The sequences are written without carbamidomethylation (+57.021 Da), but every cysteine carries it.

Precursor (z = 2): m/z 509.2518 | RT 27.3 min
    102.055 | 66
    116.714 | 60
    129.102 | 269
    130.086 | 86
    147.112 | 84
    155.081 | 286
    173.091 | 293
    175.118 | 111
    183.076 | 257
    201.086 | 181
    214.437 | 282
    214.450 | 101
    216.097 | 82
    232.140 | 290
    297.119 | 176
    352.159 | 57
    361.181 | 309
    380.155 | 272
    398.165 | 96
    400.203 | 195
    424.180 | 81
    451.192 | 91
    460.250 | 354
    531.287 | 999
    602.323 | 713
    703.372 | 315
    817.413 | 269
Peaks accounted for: y5 = 531.29; y6 = 602.32; y4 = 460.25; y7 = 703.37; y3 = 361.18; a2 = 173.09; y2 = 232.14; y8 = 817.41; b2-H2O = 183.08; y8-H2O++ = 400.20; b2 = 201.09; b3-H2O = 297.12; y1 = 175.12; b4-H2O = 398.17; int NT = 216.10; a1 = 102.06
Call: EANTAAVEGR
ID confidence: near certain
Modified residues: none
Elemental formula: C40H68N14O17
Precursor error: +0.4 ppm
Matched intensity: 74%
Bonds covered: 8 of 9

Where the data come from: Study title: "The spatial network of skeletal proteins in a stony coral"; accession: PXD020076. The sample was sourced from Stylophora pistillata. Sample conditions: material: skeleton (cleaned skeletal powder); treatment: BS3 cross-linking; extract: EDTA-soluble skeletal organic matrix. The proteins underwent trypsin digestion. The peptides were measured on Q Exactive HF.